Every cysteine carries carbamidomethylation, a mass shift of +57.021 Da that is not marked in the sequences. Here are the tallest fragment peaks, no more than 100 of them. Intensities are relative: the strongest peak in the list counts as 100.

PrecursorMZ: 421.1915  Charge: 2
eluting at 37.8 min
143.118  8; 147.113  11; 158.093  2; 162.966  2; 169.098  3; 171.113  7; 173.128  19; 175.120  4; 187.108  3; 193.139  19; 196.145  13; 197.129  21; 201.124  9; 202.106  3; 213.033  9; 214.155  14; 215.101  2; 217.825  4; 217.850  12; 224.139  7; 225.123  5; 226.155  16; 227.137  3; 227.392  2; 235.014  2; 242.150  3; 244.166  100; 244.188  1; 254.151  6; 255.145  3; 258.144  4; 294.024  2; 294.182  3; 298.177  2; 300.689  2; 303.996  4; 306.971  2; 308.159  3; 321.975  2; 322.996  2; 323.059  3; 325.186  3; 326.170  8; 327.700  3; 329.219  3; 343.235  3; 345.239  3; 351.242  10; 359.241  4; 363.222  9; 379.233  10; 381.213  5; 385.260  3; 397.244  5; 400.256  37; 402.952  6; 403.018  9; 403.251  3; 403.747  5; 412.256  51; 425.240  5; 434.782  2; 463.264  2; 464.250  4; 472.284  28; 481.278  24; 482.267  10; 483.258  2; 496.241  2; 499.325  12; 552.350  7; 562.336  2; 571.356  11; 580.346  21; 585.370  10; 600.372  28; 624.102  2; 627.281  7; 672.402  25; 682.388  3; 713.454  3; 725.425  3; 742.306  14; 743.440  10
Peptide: VDMDSFK
Reliability: fairly high, 90%
Chemical formula: C36H56N8O13S
Calculated mass: 840.3688 Da
Matched intensity: 6%
Bond coverage: 6 of 6
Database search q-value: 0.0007
Neutral mass: 840.368 Da
Fragment annotation: y1 147.113 | y2 294.182 | y3 381.213 | y4 496.241 | y5 627.281 | y6 742.306 | b2 215.101 | a2 187.108

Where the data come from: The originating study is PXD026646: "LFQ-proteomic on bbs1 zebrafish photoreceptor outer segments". Organism(s): Danio rerio. Sample details: material: photoreceptor outer segments (retina); genotype: wild type sibling; time: adult, 5 months; extract: sucrose gradient enriched outer segments. Digestion of the proteins employed trypsin. Measured on Q Exactive HF (HCD).